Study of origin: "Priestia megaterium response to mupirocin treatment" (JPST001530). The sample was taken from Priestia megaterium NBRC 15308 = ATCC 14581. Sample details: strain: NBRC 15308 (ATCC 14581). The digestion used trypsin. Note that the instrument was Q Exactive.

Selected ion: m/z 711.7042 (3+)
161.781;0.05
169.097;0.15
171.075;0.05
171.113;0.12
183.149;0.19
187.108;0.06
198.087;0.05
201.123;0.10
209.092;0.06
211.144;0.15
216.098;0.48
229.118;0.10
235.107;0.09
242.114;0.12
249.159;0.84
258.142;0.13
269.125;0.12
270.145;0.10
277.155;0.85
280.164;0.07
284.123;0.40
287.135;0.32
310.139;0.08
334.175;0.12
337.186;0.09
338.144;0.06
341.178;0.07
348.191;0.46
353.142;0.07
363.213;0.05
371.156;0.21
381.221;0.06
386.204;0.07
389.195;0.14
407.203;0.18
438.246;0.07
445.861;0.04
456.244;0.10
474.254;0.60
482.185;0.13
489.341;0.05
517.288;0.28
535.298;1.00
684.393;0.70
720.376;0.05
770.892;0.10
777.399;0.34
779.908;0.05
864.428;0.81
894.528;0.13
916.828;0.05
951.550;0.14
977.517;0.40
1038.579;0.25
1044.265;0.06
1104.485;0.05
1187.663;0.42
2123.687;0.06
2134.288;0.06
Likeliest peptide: IYAVEPADSPILSGGQPGPHK
Posterior probability: 99%
Elemental formula: C96H149N25O30; Calculated mass: 2132.0902 Da; Mass error: +0.3 ppm; Intensity explained: 60%; Bonds covered: 10 of 20; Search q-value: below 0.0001; From protein: Cysteine synthase (cysK, A0A0B6AH14); Location: 199-219; Organism: Priestia megaterium; Observed mass: 2132.091 Da
Annotated peaks: int PA 169.097; int AV 171.113; int PI-CO 183.149; int LS 201.123; int PI 211.144; int VE 229.118; int YA 235.107; a2 249.159; int LSG 258.142; b2 277.155; int PAD 284.123; int YAV 334.175; b3 348.191; y3-H2O 363.213; int PADS 371.156; y3 381.221; int PGPH 389.195; y4 438.246; y5 535.298; y7 720.376; y16-NH3^2+ 770.892; y8 777.399; y9 864.428; y10 977.517; y12 1187.663